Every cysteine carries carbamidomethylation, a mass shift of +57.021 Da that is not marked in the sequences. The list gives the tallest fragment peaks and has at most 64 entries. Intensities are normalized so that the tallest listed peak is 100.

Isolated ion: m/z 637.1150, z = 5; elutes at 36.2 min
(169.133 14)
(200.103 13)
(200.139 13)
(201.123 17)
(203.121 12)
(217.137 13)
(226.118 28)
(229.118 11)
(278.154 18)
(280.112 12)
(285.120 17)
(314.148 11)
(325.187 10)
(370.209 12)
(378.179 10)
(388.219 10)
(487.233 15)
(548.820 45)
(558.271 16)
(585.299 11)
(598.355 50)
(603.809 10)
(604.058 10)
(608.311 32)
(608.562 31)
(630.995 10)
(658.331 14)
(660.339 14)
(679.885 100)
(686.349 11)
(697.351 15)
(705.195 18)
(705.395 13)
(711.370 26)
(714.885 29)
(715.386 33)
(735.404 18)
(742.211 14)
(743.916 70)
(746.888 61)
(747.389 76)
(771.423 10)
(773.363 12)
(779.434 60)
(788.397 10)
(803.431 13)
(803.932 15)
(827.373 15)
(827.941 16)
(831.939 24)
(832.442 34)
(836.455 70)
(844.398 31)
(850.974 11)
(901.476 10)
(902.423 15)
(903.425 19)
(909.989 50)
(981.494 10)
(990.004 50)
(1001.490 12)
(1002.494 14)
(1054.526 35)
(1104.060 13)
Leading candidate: LMNQASQAMVECFNAQYVSLHVRKSNR
Reliability: 99%
Modified residues: only the fixed ones; Chemical formula: C134H217N43O41S3; Calculated mass: 3180.5379 Da; Backbone bonds with an ion: 14 of 26; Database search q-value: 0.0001; Protein: N-terminal amino-acid N(alpha)-acetyltransferase NatA (vnc, Q9VT75); Location: 92-118; Organism: Drosophila melanogaster
Explained peaks:
y9 2+: 548.820
y10 2+: 598.355
y11 2+: 679.885
y12 2+: 743.916
y13 2+: 779.434
y14 2+: 836.455
y15 2+: 909.989
y16 2+: 990.004
y16 3+: 660.339
y17 2+: 1054.526
y18 2+: 1104.060
b4: 487.233
b5: 558.271
b7: 773.363
b8: 844.398
y12-NH3 2+: 735.404
y14-NH3 2+: 827.941
y15-NH3 2+: 901.476
y16-NH3 2+: 981.494
b8-NH3: 827.373
a2: 217.137
QA internal: 200.103
SL internal: 201.123
VE internal: 229.118
NQA internal: 314.148

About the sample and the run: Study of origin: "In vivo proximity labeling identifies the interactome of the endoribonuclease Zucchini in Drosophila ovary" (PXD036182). The sample derives from Drosophila melanogaster. TurboID proximity labeling in Drosophila ovaries was used to map the proximal proteome of the piRNA biogenesis endoribonuclease Zucchini (Zuc). Biotinylated peptides from ovaries expressing Zuc-TurboID were compared with a control TurboID construct, here a nuclear export signal (NES) TurboID. Recorded for this sample: material: ovary; genotype: transgenic Zucchini-TurboID; treatment: bait: Zucchini-TurboID; extract: streptavidin-enriched biotinylated peptides. Cleaved with trypsin. The spectra come from Orbitrap Eclipse, and fragmentation was by HCD.